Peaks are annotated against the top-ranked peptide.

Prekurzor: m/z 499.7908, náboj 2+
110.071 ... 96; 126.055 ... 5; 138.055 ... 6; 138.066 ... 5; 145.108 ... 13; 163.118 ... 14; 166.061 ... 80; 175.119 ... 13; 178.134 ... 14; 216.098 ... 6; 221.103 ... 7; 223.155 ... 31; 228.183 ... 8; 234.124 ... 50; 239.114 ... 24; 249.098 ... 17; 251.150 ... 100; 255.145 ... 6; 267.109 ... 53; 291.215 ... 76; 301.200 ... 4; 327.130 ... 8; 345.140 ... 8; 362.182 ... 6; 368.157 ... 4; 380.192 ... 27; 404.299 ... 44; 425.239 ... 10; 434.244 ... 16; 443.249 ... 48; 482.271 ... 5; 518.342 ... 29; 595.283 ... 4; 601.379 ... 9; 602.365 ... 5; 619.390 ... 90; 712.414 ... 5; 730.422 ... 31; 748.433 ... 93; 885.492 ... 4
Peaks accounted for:
291.22: y1 +K[iTRAQ4plex]
404.30: y2 +L
518.34: y3 +N
619.39: y4 +T
748.43: y5 +E
885.49: y6 +H
443.25: y6(2+)
251.15: b2 +IH
380.19: b3 +E
595.28: b5 +TN
601.38: y4-H2O
602.37: y4-NH3
730.42: y5-H2O
434.24: y6-H2O(2+)
362.18: b3-H2O
223.16: a2
216.10: internal TN
239.11: internal HE-CO
249.10: internal HE-H2O
267.11: internal HE
327.13: internal ETN-H2O
345.14: internal ETN
368.16: internal HET
110.07: imm H
145.11: intact tag
Ranked matches:
1. IHETNLK[iTRAQ4plex] (prob. 99%)
Mods: an iTRAQ 4-plex tag on K7; Molecular formula: C41[13C]3H75N12[15N]O13; Bond coverage: 6 of 6; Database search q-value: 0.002; Source protein: Aconitate hydratase, mitochondrial (Aco2, Q99KI0); Residues: 694-700; Protein's organism: Mus musculus; Residues the ladder does not order: none

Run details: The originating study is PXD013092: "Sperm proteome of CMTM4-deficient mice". The sample was prepared from Mus musculus. Conditions of this sample: material: sperm; itraq mix: Cmtm4 knockout and wild type. enzyme=trypsin. The instrument used was Q Exactive.